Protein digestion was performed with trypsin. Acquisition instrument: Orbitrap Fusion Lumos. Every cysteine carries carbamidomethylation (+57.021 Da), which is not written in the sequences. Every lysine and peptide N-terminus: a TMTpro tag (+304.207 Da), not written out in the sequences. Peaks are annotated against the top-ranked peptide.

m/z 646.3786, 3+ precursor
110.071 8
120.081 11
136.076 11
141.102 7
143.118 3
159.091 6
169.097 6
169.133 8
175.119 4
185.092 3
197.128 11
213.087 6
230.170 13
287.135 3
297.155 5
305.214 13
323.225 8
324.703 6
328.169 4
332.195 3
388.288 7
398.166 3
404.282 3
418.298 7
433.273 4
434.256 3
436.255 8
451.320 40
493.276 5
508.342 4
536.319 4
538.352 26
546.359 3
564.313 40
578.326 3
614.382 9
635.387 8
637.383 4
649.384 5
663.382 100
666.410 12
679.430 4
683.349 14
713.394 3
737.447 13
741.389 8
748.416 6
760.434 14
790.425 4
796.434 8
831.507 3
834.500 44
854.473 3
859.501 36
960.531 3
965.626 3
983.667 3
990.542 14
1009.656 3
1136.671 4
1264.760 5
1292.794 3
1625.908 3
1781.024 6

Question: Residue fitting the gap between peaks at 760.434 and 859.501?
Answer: The step is 99.067; valine (V) has residue mass 99.068 and matches it.

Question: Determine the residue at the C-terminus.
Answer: K, lysine.

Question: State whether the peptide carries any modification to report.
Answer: Nope.

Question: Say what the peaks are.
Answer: y(1) = 451.320; y(2) = 538.352; y(3) = 666.410; y(4) = 737.447; y(5) = 834.500; b(1) = 436.255; b(2) = 493.276; b(3) = 564.313; b(4) = 663.382; b(5) = 760.434; b(6) = 859.501; b(7) = 990.542; y(3)-NH3 = 649.384; y(3)-H2O²⁺ = 324.703; a(3) = 536.319; a(4) = 635.387; a(6) = 831.507; int PA-CO = 141.102; int PA = 169.097; int VP-CO = 169.133; int VP = 197.128; int AQS = 287.135; int PAQ = 297.155; int PVM = 328.169; whole tag = 305.214

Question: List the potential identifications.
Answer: MGAVPVMIPAQSK
Match confidence: secure, 99%

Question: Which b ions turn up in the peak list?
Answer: b1, b2, b3, b4, b5, b6 and b7.